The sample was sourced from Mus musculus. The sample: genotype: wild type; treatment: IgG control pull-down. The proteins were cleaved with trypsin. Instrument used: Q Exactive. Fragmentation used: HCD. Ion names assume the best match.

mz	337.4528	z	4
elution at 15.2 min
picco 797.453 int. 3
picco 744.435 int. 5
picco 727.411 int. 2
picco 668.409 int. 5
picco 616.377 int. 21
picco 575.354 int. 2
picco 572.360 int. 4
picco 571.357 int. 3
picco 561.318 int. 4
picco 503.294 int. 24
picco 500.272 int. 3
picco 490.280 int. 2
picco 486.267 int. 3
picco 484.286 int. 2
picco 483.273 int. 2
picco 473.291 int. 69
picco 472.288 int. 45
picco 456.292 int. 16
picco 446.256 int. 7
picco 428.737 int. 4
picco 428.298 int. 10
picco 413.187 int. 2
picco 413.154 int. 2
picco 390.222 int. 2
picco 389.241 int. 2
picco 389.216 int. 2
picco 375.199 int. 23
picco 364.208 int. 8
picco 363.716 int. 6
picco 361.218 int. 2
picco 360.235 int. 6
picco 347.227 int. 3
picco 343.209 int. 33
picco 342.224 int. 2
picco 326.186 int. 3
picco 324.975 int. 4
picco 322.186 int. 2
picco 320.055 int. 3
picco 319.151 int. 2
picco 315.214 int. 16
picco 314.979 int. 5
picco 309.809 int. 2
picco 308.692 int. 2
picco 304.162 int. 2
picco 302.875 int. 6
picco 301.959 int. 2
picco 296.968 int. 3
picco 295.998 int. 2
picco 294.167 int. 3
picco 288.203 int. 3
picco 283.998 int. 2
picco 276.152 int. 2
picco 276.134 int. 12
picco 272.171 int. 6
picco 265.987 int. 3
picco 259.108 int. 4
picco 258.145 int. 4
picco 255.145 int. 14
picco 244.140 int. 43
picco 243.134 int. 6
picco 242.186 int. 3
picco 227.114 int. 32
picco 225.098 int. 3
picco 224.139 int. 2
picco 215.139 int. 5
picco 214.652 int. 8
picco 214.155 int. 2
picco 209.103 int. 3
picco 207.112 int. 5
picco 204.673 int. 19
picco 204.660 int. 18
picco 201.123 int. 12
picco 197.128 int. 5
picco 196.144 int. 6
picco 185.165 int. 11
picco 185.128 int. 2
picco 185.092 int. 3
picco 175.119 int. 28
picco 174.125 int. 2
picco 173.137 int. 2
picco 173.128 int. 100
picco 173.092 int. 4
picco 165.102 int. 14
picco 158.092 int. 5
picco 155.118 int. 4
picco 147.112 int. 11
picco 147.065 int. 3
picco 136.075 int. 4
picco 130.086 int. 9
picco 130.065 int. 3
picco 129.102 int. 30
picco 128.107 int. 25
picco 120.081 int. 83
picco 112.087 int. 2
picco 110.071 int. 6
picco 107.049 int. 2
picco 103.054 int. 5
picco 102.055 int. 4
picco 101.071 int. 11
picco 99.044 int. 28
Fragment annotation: 175.12 is y1 +R, 304.16 is y2 +E, 375.20 is y3 +A, 503.29 is y4 +K, 616.38 is y5 +L, 308.69 is y5++, 744.44 is y6 +Q, 446.26 is y7++ +F, 244.14 is b2 +SR, 343.21 is b3 +V, 456.29 is b4 +I, 158.09 is y1-NH3, 486.27 is y4-NH3, 727.41 is y6-NH3, 363.72 is y6-H2O++, 364.21 is y6-NH3++, 227.11 is b2-NH3, 326.19 is b3-NH3, 315.21 is a3, 428.30 is a4, 389.22 is internal-IFQ, 101.07 is immonium Q, 102.06 is immonium E, 112.09 is immonium R-NH3, 120.08 is immonium F
Assignment: SRVIFQLKAER, probability 0.99
PTMs: none
Calculated monoisotopic mass: 1345.7830 Da
Explained intensity: 39%
Cleavages seen: 9 of 10
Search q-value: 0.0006